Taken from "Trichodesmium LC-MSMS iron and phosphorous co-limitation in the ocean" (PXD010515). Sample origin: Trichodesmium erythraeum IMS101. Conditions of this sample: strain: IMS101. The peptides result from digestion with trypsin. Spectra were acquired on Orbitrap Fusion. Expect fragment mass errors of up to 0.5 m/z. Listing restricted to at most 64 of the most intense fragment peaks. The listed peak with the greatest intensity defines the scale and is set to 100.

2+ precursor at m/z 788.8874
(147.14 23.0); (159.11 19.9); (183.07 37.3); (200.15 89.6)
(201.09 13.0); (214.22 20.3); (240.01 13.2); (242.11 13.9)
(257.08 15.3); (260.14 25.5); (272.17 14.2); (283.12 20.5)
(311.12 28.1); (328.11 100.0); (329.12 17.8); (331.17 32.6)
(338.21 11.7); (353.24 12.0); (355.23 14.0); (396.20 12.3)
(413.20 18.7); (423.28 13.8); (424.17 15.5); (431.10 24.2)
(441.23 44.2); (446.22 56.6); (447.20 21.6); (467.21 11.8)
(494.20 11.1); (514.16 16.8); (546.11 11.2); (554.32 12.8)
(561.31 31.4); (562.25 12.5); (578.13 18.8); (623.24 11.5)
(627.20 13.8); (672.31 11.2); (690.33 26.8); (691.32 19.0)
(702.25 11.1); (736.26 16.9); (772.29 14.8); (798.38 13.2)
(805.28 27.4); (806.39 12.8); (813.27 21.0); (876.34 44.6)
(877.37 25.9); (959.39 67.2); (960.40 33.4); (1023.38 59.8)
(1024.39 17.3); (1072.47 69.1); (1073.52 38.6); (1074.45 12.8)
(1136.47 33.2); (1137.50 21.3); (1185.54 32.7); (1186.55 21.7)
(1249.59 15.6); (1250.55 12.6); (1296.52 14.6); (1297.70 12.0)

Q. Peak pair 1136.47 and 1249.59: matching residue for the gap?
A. The residue matching the gap of 113.12 is leucine or isoleucine (L/I), residue mass 113.08.

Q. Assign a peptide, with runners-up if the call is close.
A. AQQLIM[Oxidation]ADEDWLK
Est. probability: 99%
Not ruled out: none

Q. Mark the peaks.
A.
y1	147.14
immonium W	159.11
b2-NH3	183.07
b2	200.15
y2-H2O	242.11
y2	260.14
b3-NH3	311.12
b3	328.11
a4	413.20
b4-H2O	423.28
b4-NH3	424.17
b4	441.23
y3	446.22
y3 M+1	447.20
b5	554.32
y4	561.31
y4 M+1	562.25
y5-H2O	672.31
y5	690.33
b7	772.29
y6	805.28
y6 M+1	806.39
y7	876.34
y7 M+1	877.37
y8	1023.38
y8 M+1	1024.39
y9	1136.47
y9 M+1	1137.50
y10	1249.59
y10 M+1	1250.55

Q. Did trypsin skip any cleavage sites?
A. None were missed.